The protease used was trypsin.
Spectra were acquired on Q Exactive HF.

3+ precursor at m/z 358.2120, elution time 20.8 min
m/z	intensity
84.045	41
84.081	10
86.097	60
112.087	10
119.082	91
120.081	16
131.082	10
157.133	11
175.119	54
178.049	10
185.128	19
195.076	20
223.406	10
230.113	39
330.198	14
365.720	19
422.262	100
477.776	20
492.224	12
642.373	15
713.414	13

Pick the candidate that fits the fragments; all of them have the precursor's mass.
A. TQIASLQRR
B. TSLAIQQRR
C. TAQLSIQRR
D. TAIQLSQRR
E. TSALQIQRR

Candidate A, TQIASLQRR. Matched ions (b and y): 5 for A, 1 for B, 2 for C, 2 for D and 1 for E.

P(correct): 0.99
Marked peaks: imm(Q-NH3) (84.05); imm(L/I) (86.10); imm(R-NH3) (112.09); IA-CO internal (157.13); y(1) (175.12); IA internal (185.13); b(2) (230.11); y(5)++ (330.20); y(6)++ (365.72); y(7)++ (422.26); y(8)-NH3++ (477.78); y(5)-NH3 (642.37)